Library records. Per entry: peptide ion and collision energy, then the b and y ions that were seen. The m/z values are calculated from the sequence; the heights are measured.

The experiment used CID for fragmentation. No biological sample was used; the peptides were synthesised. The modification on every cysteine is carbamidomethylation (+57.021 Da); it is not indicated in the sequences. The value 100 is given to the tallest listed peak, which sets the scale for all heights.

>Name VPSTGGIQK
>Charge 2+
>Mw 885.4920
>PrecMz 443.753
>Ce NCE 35
Product m/z  height       Ion
--------------------------------------
394.219      100          y8++
690.378      18           y7
787.431      7            y8
385.208      7            b4
502.298      6            y5
197.128      5            b2
603.346      4            y6
740.394      3            b8
612.335      1            b7
147.113      1            y1
345.693      1            y7++
284.160      1            b3
275.171      1            y2
388.255      1            y3
499.251      1            b6
302.177      1            y6++
223.142      1            y4++
442.230      1            b5

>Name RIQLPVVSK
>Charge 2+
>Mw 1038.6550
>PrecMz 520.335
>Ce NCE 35
Product m/z  height       Ion
--------------------------------------
511.335      100          b4
806.525      74           b7
707.456      52           b6
893.557      29           b8
234.145      27           y2
333.213      14           y3
304.698      8            b5++
385.742      7            y7++
529.334      7            y5
447.282      6            b8++
398.251      5            b3
442.284      3            y8++
642.419      3            y6
608.388      3            b5
883.561      2            y8
403.766      2            b7++
354.232      2            b6++
432.282      2            y4
770.477      1            y7
270.192      1            b2
147.113      1            y1
256.171      1            b4++
321.713      1            y6++
265.171      1            y5++

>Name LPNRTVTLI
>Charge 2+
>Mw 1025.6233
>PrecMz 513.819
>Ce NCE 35
Product m/z  height       Ion
--------------------------------------
457.277      100          y8++
448.272      77           b8++
782.452      62           b7
681.404      49           b6
391.730      31           b7++
245.186      30           y2
895.536      27           b8
346.234      16           y3
816.494      11           y7
913.547      9            y8
481.288      8            b4
582.336      6            b5
211.144      3            b2
445.302      2            y4
341.206      2            b6++
546.350      2            y5
702.451      2            y6
408.751      1            y7++
325.187      1            b3
291.672      1            b5++
241.148      1            b4++

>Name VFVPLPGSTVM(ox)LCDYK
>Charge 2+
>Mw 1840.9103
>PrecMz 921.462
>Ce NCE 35
Product m/z  height       Ion
--------------------------------------
748.860      100          y13++
643.791      35           y11++
1286.576     33           y11
1496.712     19           y13
798.394      17           y14++
556.349      7            b5
310.176      2            y2
346.213      2            b3
845.353      2            y6
585.234      1            y4
1045.469     1            y8
1532.749     1            b14
1257.691     1            b12
698.318      1            y5
1189.523     1            y10
1399.660     1            y12
944.422      1            y7
997.572      1            b10
1132.501     1            y9
898.503      1            b9
797.456      1            b8
1595.781     1            y14
425.203      1            y3
1417.722     1            b13
1144.607     1            b11
700.333      1            y12++
653.402      1            b6
1695.812     1            b15
871.928      1            y15++
710.424      1            b7
443.265      1            b4
566.754      1            y9++

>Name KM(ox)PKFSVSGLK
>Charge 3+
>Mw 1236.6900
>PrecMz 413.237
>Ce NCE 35
Product m/z  height       Ion
--------------------------------------
555.305      100          y10++
404.250      99           y4
590.351      90           y6
369.213      71           y7++
481.787      69           y9++
546.299      54           b10++
503.319      53           y5
501.285      36           b4
324.681      31           b5++
276.138      24           b2
737.419      22           y7
147.113      22           y1
317.218      21           y3
368.197      12           b6++
373.190      12           b3
433.261      8            y8++
159.113      7            y3++
260.197      6            y2
251.146      5            b4++
295.679      4            y6++
187.099      4            b3++
461.247      3            b8++
834.454      3            b7
489.758      2            b9++
648.354      2            b5
252.163      2            y5++
962.567      1            y9
735.386      1            b6
202.629      1            y4++
865.514      1            y8
921.486      1            b8
978.508      1            b9